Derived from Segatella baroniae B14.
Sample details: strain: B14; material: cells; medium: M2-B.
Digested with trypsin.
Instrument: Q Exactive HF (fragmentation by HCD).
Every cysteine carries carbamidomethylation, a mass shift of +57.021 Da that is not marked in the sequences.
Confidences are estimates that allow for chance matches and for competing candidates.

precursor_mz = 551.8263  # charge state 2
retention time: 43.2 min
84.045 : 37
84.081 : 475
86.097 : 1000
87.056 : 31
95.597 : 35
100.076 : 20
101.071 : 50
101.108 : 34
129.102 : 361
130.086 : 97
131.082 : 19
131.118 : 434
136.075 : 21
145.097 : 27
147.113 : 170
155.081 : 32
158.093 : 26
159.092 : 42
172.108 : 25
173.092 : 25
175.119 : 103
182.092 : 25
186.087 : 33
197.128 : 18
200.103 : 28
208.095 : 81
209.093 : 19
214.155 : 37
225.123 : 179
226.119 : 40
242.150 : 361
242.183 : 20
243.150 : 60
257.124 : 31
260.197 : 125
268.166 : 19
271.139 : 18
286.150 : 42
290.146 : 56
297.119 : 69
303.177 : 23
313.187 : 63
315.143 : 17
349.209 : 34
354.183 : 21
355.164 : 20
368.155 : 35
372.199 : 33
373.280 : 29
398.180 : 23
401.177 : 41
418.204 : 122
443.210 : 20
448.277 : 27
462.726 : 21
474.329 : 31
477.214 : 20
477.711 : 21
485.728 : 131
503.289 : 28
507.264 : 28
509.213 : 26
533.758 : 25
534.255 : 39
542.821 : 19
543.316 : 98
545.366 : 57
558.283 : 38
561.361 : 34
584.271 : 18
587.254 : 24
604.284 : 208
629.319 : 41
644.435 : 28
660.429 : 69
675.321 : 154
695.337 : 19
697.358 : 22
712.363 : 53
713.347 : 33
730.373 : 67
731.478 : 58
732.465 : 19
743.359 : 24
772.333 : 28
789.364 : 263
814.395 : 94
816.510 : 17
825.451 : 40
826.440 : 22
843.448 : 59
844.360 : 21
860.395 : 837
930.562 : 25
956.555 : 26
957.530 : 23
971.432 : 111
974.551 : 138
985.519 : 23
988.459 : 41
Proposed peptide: KNESVATILK (firm)
Modified residues: none; Elemental formula: C48H87N13O16; Error: -1.2 ppm; Backbone bonds with an ion: 7 of 9; Protein: Putative polysaccharide biosynthesis protein (PBR_2418, D8DUL9); Position in protein: 346-355; Species: Segatella baroniae; Stretches of unproven order: N2-S4
Peak assignments: immonium L/I at 86.10; immonium K-NH3 at 84.08; y1-H2O at 129.10; y1 at 147.11; y9 at 974.55; y2 at 260.20; prec-NH3++ at 543.32; y1-NH3 at 130.09; b7 at 730.37; b8 at 843.45; y5 at 545.37; b7-H2O at 712.36; b6 at 629.32; b8-H2O at 825.45; b2-NH3 at 226.12; b5 at 558.28; immonium E-H2O at 84.05; a1 at 101.11; b7-NH3 at 713.35; y4 at 474.33; immonium N at 87.06; y3 at 373.28; y6 at 644.44; y9-NH3 at 957.53; b8-NH3 at 826.44; b3-NH3 at 355.16; prec-H2O++ at 542.82
Probable co-eluting peptide: ATNGVVIVTTK (2+, m/z 551.83): b2 at 173.09; y3 at 349.21; y4 at 448.28; y5 at 561.36; y6 at 660.43; y9 at 930.56